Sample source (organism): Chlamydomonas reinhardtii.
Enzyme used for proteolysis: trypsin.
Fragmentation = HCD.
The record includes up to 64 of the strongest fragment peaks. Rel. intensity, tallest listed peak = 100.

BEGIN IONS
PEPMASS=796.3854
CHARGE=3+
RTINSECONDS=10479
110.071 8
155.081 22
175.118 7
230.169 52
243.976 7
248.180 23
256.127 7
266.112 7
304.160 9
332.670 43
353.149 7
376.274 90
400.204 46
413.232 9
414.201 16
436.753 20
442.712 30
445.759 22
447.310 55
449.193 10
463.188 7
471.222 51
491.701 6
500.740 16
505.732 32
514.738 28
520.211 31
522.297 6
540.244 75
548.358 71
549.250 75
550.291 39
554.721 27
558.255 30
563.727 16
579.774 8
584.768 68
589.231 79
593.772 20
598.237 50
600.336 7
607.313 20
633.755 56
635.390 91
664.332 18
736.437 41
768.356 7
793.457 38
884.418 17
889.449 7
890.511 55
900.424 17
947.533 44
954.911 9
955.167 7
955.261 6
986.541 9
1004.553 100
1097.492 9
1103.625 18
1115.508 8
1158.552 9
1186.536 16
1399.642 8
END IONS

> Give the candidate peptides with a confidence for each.
[TMT6plex]-GGS[Phospho]HGGYGGSSAVGGPGTSTAK[TMT6plex]
Certainty: 99%

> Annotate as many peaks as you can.
110.071 immonium H; 155.081 GP internal; 230.169 tag ion; 256.127 PGT internal; 304.160 b(5)-H3PO4++; 332.670 b(6)-H3PO4++; 353.149 b(5)++; 376.274 y(1)+; 413.232 b(3)-H3PO4+; 414.201 b(7)-H3PO4++; 436.753 y(7)-H2O++; 442.712 b(8)-H3PO4++; 445.759 y(7)++; 447.310 y(2)+; 463.188 b(7)++; 471.222 b(9)-H3PO4++; 491.701 b(8)++; 514.738 b(10)-H3PO4++; 520.211 b(9)++; 548.358 y(3)+; 550.291 b(4)-H3PO4+; 554.721 b(10)-H2O++; 558.255 b(11)-H3PO4++; 563.727 b(10)++; 593.772 b(12)-H3PO4++; 598.237 b(11)-H2O++; 607.313 b(5)-H3PO4+; 633.755 b(12)-H2O++; 635.390 y(4)+; 664.332 b(6)-H3PO4+; 736.437 y(5)+; 793.457 y(6)+; 884.418 b(8)-H3PO4+; 890.511 y(7)+; 947.533 y(8)+; 986.541 y(9)-H2O+; 1004.553 y(9)+; 1103.625 y(10)+; 1115.508 b(11)-H3PO4+; 1186.536 b(12)-H3PO4+; 1399.642 b(15)-H3PO4+

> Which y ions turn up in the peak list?
y1, y2, y3, y4, y5, y6, y7, y8, y9 and y10.